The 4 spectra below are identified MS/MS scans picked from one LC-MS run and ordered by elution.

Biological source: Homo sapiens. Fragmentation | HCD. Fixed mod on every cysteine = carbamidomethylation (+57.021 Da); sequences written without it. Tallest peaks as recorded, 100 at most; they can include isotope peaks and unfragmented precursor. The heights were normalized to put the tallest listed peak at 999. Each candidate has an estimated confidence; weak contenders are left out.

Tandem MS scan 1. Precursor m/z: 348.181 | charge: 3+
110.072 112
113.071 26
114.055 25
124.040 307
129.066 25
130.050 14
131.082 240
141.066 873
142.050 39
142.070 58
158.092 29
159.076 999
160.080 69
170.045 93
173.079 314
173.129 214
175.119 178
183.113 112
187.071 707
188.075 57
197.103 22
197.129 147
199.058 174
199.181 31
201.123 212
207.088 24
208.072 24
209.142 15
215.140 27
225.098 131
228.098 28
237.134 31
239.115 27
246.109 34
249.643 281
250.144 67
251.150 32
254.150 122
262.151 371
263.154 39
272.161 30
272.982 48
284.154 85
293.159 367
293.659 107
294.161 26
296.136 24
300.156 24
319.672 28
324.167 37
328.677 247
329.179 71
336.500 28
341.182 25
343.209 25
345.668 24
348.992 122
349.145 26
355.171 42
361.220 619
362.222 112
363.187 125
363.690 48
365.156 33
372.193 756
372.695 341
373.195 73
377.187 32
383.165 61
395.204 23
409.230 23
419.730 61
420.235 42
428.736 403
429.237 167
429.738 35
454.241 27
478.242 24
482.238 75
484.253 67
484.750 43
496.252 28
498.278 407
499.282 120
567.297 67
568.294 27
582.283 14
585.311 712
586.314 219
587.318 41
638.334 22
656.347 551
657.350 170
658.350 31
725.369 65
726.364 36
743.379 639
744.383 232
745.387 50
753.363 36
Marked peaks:
y(1) +R 175.119
y(2) +S 262.151
y(3) +V 361.220
y(4) +H 498.278
y(4)^2 249.643
y(5) +S 585.311
y(5)^2 293.159
y(6) +A 656.347
y(6)^2 328.677
y(7) +S 743.379
y(7)^2 372.193
y(8)^2 +I 428.736
b(2) +GE 187.071
b(3) +I 300.156
y(1)-NH3 158.092
y(3)-H2O 343.209
y(5)-H2O 567.297
y(5)-H2O^2 284.154
y(6)-H2O 638.334
y(6)-H2O^2 319.672
y(7)-H2O 725.369
y(7)-H2O^2 363.187
y(8)-H2O^2 419.730
y(9)-H2O^2 484.253
a(2) 159.076
a(3) 272.161
int(IS-CO) 173.129
int(IS-H2O) 183.113
int(SH-CO) 197.103
int(IS) 201.123
int(SH-H2O) 207.088
int(SH) 225.098
int(SAS-H2O) 228.098
int(HV) 237.134
int(SAS) 246.109
int(ASH) 296.136
int(SHV) 324.167
int(SASH) 383.165
int(ASHV) 395.204
H immonium 110.072
a(2) isotope 160.080
b(2) isotope 188.075
y(4)^2 isotope 250.144
y(2) isotope 263.154
y(5)^2 isotope 293.659
y(5)^2 2nd isotope 294.161
y(6)^2 isotope 329.179
y(3) isotope 362.222
y(7)-H2O^2 isotope 363.690
y(7)^2 isotope 372.695
y(7)^2 2nd isotope 373.195
y(8)-H2O^2 isotope 420.235
y(8)^2 isotope 429.237
y(8)^2 2nd isotope 429.738
y(9)-H2O^2 isotope 484.750
y(4) isotope 499.282
y(5) isotope 586.314
y(5) 2nd isotope 587.318
y(6) isotope 657.350
y(6) 2nd isotope 658.350
y(7) isotope 744.383
y(7) 2nd isotope 745.387
Putative peptide: GEISASHVSR
Match confidence: confident
Calculated mass: 1041.5203 Da
Intensity explained: 77%
Species: Homo sapiens

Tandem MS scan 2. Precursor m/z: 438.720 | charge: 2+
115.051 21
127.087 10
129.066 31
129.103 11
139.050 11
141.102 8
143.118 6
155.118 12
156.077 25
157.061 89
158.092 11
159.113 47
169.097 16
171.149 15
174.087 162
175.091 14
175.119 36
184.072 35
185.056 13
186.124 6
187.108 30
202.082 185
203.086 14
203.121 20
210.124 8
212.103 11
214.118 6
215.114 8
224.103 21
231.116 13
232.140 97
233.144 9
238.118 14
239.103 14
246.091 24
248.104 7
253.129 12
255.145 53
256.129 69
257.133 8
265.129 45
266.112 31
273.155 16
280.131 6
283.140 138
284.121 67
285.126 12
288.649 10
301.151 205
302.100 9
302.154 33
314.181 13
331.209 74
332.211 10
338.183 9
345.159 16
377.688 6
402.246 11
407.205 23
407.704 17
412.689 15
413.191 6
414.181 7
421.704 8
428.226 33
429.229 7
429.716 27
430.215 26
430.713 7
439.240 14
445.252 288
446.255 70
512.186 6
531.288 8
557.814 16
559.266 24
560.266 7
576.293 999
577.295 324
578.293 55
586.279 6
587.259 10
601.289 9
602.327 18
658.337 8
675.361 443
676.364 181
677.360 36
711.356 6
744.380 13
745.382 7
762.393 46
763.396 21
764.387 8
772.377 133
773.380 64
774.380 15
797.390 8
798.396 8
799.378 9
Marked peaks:
y(1) +R 175.119
y(2) +G 232.140
y(3) +V 331.209
y(4) +N 445.252
y(5) +M 576.293
y(5)^2 288.649
y(6) +V 675.361
y(6)^2 338.183
y(7) +S 762.393
b(2) +NS 202.082
b(3) +V 301.151
y(1)-NH3 158.092
y(2)-NH3 215.114
y(3)-NH3 314.181
y(4)-NH3 428.226
y(5)-NH3 559.266
y(6)-NH3 658.337
y(7)-H2O 744.380
b(2)-H2O 184.072
b(2)-NH3 185.056
b(3)-H2O 283.140
b(3)-NH3 284.121
b(4)-H2O 414.181
a(2) 174.087
a(3) 273.155
prec-H2O^2 429.716
int(SV-CO) 159.113
int(SV-H2O) 169.097
int(NV-CO) 186.124
int(SV) 187.108
int(VM-CO) 203.121
int(NV) 214.118
int(VM) 231.116
int(MN) 246.091
int(VMN) 345.159
a(2) isotope 175.091
b(2) isotope 203.086
y(2) isotope 233.144
b(3)-NH3 isotope 285.126
b(3) isotope 302.154
y(3) isotope 332.211
y(4)-NH3 isotope 429.229
prec-H2O^2 isotope 430.215
prec-H2O^2 2nd isotope 430.713
y(4) isotope 446.255
y(5)-NH3 isotope 560.266
y(5) isotope 577.295
y(5) 2nd isotope 578.293
y(6) isotope 676.364
y(7)-H2O isotope 745.382
y(7) isotope 763.396
Putative peptide: NSVMNVGR
Match confidence: confident
Calculated mass: 875.4283 Da
Intensity explained: 80%

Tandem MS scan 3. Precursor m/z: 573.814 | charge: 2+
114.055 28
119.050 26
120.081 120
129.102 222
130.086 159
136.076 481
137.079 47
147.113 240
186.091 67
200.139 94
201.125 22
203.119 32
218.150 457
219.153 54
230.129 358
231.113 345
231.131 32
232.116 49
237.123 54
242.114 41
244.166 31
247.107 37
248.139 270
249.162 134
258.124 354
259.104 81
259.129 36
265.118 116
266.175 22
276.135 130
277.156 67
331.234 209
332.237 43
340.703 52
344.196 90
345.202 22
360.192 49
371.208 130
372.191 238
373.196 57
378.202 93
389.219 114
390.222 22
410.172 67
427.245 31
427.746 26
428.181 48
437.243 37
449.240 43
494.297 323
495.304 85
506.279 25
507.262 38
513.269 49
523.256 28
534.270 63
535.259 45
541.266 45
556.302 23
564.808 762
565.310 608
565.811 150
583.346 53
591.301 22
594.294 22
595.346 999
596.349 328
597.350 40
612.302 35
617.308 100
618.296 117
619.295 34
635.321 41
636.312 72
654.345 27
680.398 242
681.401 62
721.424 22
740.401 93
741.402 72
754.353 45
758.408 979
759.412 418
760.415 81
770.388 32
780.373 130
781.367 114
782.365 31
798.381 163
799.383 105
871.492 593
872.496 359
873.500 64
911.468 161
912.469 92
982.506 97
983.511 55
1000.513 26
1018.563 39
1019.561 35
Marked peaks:
y(1) +K 147.113
y(2) +A 218.150
y(3) +I 331.234
y(4) +Y 494.297
y(5) +T 595.346
y(6) +Y 758.408
y(7) +L 871.492
y(8) +F 1018.563
b(2) +QF 276.135
b(3) +L 389.219
b(8) 1000.513
y(1)-H2O 129.102
y(1)-NH3 130.086
y(2)-H2O 200.139
y(2)-NH3 201.125
y(6)-H2O 740.401
y(7)-H2O^2 427.245
b(2)-H2O 258.124
b(2)-NH3 259.104
b(3)-H2O 371.208
b(3)-NH3 372.191
b(4)-H2O 534.270
b(4)-NH3 535.259
b(5)-H2O 635.321
b(6)-H2O 798.381
b(7)-H2O 911.468
b(8)-H2O 982.506
a(2) 248.139
prec-H2O^2 564.808
int(YT-CO) 237.123
int(YT-H2O) 247.107
int(LY-CO) 249.162
int(YT) 265.118
int(LY) 277.156
int(LYT-H2O) 360.192
int(LYT) 378.202
int(YTY-H2O) 410.172
int(YTY) 428.181
int(TYIA) 449.240
int(LYTY) 541.266
F immonium 120.081
Y immonium 136.076
Y immonium isotope 137.079
y(2) isotope 219.153
b(2)-H2O isotope 259.129
y(3) isotope 332.237
b(3)-NH3 isotope 373.196
b(3) isotope 390.222
y(7)-H2O^2 isotope 427.746
y(4) isotope 495.304
prec-H2O^2 isotope 565.310
prec-H2O^2 2nd isotope 565.811
y(5) isotope 596.349
y(5) 2nd isotope 597.350
y(6)-H2O isotope 741.402
y(6) isotope 759.412
y(6) 2nd isotope 760.415
b(6)-H2O isotope 799.383
y(7) isotope 872.496
y(7) 2nd isotope 873.500
b(7)-H2O isotope 912.469
b(8)-H2O isotope 983.511
y(8) isotope 1019.561
Putative peptide: QFLYTYIAK
Match confidence: confident
Calculated mass: 1145.6121 Da
Intensity explained: 82%
Species: Homo sapiens

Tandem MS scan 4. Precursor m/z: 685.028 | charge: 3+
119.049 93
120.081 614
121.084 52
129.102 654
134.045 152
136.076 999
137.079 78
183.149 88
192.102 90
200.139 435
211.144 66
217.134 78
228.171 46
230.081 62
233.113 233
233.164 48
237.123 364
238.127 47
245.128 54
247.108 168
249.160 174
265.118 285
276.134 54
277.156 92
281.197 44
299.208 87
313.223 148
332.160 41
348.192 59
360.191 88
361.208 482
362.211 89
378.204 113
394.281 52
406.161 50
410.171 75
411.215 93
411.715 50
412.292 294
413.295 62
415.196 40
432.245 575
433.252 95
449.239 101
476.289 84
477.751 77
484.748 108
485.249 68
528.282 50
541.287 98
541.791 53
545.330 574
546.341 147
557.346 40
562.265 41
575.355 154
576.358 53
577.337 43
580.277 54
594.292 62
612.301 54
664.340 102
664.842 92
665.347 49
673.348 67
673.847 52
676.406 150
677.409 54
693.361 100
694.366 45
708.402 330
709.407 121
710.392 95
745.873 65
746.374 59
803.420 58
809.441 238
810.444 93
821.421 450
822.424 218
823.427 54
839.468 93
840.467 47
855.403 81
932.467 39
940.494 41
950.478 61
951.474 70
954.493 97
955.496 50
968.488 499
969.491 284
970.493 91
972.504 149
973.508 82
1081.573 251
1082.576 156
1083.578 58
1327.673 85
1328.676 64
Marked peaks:
y(1) +D 134.045
y(2) +V 233.113
y(3) +K 361.208
y(4) +A 432.245
y(5) +I 545.330
y(7) +TY 809.441
y(8) +Y 972.504
b(2) +IP 211.144
b(6) 693.361
b(7) +Q 821.421
b(8) +F 968.488
b(9) +L 1081.573
y(8)-H2O 954.493
y(8)-H2O^2 477.751
b(5)-H2O 528.282
b(8)-H2O 950.478
b(11)-H2O 1327.673
a(2) 183.149
a(8) 940.494
int(AK) 200.139
int(PF-CO) 217.134
int(KV) 228.171
int(YT-CO) 237.123
int(PF) 245.128
int(YT-H2O) 247.108
int(LY-CO) 249.160
int(YT) 265.118
int(FQ) 276.134
int(LY) 277.156
int(AKV) 299.208
int(IAK) 313.223
int(PFS) 332.160
int(YIA) 348.192
int(LYT-H2O) 360.191
int(LYT) 378.204
int(IAKV) 412.292
int(TYIA) 449.239
int(YIAK) 476.289
int(PFSTF) 580.277
F immonium 120.081
Y immonium 136.076
F immonium isotope 121.084
Y immonium isotope 137.079
int(YT-CO) isotope 238.127
y(3) isotope 362.211
int(IAKV) isotope 413.295
y(4) isotope 433.252
b(6) isotope 694.366
y(7) isotope 810.444
b(7) isotope 822.424
b(7) 2nd isotope 823.427
b(8)-H2O isotope 951.474
y(8)-H2O isotope 955.496
b(8) isotope 969.491
b(8) 2nd isotope 970.493
y(8) isotope 973.508
b(9) isotope 1082.576
b(9) 2nd isotope 1083.578
b(11)-H2O isotope 1328.676
Putative peptide: IPFSTFQFLYTYIAKVD
Match confidence: confident
Calculated mass: 2052.0608 Da
Intensity explained: 73%
Species: Homo sapiens